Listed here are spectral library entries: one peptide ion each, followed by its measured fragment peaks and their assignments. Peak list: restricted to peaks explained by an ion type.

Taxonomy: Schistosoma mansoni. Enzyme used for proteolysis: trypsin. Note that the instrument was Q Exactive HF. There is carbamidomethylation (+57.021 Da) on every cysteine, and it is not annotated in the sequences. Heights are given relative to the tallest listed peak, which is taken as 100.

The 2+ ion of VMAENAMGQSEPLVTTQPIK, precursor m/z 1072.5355
201.0866	7	int. AE
203.1208	8	a2
231.1158	11	b2
302.1533	10	b3
315.1291	14	int. AEN
317.1281	9	int. NAM
332.1272	10	int. MAE
357.2492	34	y3
386.1660	11	int. AENA
528.2144	11	b5-NH3
599.2504	12	b6-NH3
687.4036	38	y6
786.4648	12	y7
996.6089	86	y9
1125.6490	14	y10
1212.6785	33	y11
1397.7642	100	y13
1528.8004	36	y14
Conf.: very high

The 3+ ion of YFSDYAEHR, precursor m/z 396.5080
84.0445	2	immonium E-H2O
110.0716	9	immonium H
112.0872	1	immonium R-NH3
120.0806	48	immonium F
136.0754	100	immonium Y
175.0708	4	int. SD-CO
175.1187	15	y1
203.0657	4	int. SD
207.1121	8	int. FS-CO
235.1072	3	int. FS
283.1434	15	a2
295.1516	2	y2-NH3
312.1769	17	y2
332.1232	2	int. FSD-H2O
338.1640	1	y5++
350.1347	2	int. FSD
366.1290	2	int. SDY
423.2104	3	y3-H2O
441.2198	11	y3
495.2319	1	y4-NH3
512.2563	27	y4
675.3196	26	y5
790.3452	18	y6
877.3771	11	y7
Conf.: very high

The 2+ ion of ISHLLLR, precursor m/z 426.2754
60.0448	3	immonium S
86.0968	100	immonium L/I
110.0714	21	immonium H
158.0924	2	y1-NH3
173.1282	8	a2
175.1187	15	y1
197.1033	2	int. SH-CO
201.1226	2	b2
223.1550	5	int. HL-CO
225.0976	8	int. SH
251.1497	5	int. HL
271.1762	3	y2-NH3
288.2036	3	y2
320.1724	3	b3-H2O
338.1813	7	b3
360.7298	2	y6-H2O++
401.2861	22	y3
514.3702	51	y4
651.4298	29	y5
738.4628	24	y6
Conf.: very high